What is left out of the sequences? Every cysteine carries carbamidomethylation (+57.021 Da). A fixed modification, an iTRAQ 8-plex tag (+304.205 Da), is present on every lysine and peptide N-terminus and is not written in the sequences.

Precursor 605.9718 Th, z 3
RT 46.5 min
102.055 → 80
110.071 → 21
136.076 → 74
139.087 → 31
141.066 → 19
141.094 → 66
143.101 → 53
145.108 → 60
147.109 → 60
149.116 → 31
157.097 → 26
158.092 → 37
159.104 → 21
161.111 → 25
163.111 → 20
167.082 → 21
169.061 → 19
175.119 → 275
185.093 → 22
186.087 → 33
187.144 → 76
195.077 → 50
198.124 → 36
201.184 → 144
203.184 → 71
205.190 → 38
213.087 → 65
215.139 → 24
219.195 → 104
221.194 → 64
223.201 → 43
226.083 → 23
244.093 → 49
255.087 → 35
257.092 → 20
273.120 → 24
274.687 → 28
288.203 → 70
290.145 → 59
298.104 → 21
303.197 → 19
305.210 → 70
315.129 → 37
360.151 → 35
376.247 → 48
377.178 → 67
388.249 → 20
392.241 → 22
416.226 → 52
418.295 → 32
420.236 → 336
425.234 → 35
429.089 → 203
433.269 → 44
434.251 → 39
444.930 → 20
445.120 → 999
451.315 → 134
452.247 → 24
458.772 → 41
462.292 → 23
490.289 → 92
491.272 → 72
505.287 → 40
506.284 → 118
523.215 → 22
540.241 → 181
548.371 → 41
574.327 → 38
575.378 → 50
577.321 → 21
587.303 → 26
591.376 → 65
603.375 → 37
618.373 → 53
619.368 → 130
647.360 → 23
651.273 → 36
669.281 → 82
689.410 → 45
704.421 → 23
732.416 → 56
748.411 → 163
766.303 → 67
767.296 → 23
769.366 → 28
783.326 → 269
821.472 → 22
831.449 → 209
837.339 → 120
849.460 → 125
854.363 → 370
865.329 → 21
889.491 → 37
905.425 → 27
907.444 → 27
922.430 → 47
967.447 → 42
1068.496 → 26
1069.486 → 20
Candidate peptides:
1. SGGIETIANEYSDR | confident
Modifications: only the fixed ones
Chemical formula: C69[13C]7H122N21[15N]O29
Calculated monoisotopic mass: 1814.8953 Da
Error: -1.0 ppm
Cleavages seen: 12 of 13
Neutral mass: 1814.894 Da
Order not fixed by the main ion series: none
Matched peaks:
175.119  y1
290.145  y2
377.178  y3
540.241  y4
669.281  y5
783.326  y6
854.363  y7
967.447  y8
1068.496  y9
392.241  b1
506.284  b3
619.368  b4
748.411  b5
849.460  b6
158.092  y1-NH3
273.120  y2-NH3
360.151  y3-NH3
523.215  y4-NH3
651.273  y5-H2O
766.303  y6-NH3
837.339  y7-NH3
831.449  b6-H2O
591.376  a4
821.472  a6
315.129  int ANE
102.055  imm. E
136.076  imm. Y
305.210  cleaved tag
767.296  y6-NH3 M+1
1069.486  y9 M+1

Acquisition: The sample analysed here came from Rattus rattus. Sample conditions: material: INS-1E insulinoma cells; strain: INS-1E. Digested with trypsin. The peptide ions were fragmented by HCD; the mass spectrometer was LTQ Orbitrap Velos.